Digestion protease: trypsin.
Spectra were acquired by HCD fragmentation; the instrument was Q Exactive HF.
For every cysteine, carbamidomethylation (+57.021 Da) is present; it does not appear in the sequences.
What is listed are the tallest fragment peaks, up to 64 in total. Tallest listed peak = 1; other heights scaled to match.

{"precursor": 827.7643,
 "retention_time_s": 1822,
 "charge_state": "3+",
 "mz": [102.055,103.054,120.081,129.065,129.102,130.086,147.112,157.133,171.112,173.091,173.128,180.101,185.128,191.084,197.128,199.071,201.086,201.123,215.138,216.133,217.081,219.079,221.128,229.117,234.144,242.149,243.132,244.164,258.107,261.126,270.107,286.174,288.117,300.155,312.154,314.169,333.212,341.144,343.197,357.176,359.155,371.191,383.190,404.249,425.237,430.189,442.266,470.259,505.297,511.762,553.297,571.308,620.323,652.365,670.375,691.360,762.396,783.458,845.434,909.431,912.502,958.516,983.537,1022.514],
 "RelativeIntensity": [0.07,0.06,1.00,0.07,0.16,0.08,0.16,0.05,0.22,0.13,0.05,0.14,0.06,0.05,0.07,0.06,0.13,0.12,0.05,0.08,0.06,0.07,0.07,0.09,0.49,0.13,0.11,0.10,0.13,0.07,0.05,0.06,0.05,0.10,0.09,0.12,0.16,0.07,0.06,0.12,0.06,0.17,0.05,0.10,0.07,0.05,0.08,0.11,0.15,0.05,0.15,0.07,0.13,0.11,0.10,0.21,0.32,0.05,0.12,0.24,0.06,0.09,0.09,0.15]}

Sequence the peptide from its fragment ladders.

From precursor m/z 827.7643 and charge 3+, the neutral mass comes to 2480.271 Da.

y-ion ladder, read starting at the C-terminus, from H2O plus a proton (19.018):
y1 147.112: +128.094 = K
y2 234.144: +87.032 = S
y3 333.212: +99.068 = V
y4 404.249: +71.037 = A
y5 505.297: +101.048 = T
y6 620.323: +115.026 = D
y7 691.360: +71.037 = A
y8 762.396: +71.036 = A
y9 909.431: +147.035 = M(+15.99)
y10 1022.514: +113.083 = L/I
From the end of the y ladder to the whole peptide (MH+): 1458.76 = a gap of unknown composition

b series from the N-terminal end, starting value H+ (1.007):
b2 171.112: +170.105 = a gap consistent with A + V, or G + L/I
b3 242.149: +71.037 = A
b4 371.191: +129.042 = E
b5 470.259: +99.068 = V
b6 571.308: +101.049 = T
b7 670.375: +99.067 = V
b8 783.458: +113.083 = L/I
b9 912.502: +129.044 = E
b10 983.537: +71.035 = A

From b 983.537, y 1022.514 and the neutral mass: 476.23 = a gap of unknown composition

That gives <gap 170.105>AEVTVLEA<gap 476.23>LM[Oxidation]AADTAVSK; these steps do not settle the rest. L = Leu or Ile.

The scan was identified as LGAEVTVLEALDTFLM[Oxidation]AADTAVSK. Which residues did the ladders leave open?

LG accounts for the 170.105 gap (calc. 170.106).
LDTF accounts for the 476.23 gap (calc. 476.227).
The whole peptide comes to 2480.272 Da, against 2480.271 measured.

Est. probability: 99%
Interpreted peaks: 102.055 [imm. E], 120.081 [imm. F], 129.065 [int(GA)], 129.102 [y1-H2O], 130.086 [y1-NH3], 147.112 [y1], 157.133 [int(AL-CO)], 171.112 [b2], 173.091 [int(TA)], 173.128 [int(VT-CO)], 185.128 [int(AL)], 191.084 [int(M[Oxidation]A-CO)], 199.071 [int(DT-H2O)], 201.086 [int(AE)], 201.123 [int(VT)], 215.138 [int(LE-CO)], 216.133 [y2-H2O], 217.081 [int(DT)], 219.079 [int(M[Oxidation]A)], 229.117 [int(EV)], 234.144 [y2], 242.149 [b3], 243.132 [int(LE)], 258.107 [int(GAE)], 261.126 [int(LM[Oxidation])], 270.107 [int(ADT-H2O)], 288.117 [int(ADT)], 300.155 [int(AEV)], 314.169 [int(LEA)], 333.212 [y3], 343.197 [a4], 357.176 [int(GAEV)], 359.155 [int(AADT)], 371.191 [b4], 404.249 [y4], 442.266 [a5], 470.259 [b5], 505.297 [y5], 511.762 [y10(2+)], 553.297 [b6-H2O], 571.308 [b6], 620.323 [y6], 652.365 [b7-H2O], 670.375 [b7], 691.360 [y7], 762.396 [y8], 783.458 [b8], 845.434 [y9-CH4SO], 909.431 [y9], 912.502 [b9], 958.516 [y10-CH4SO], 983.537 [b10], 1022.514 [y10]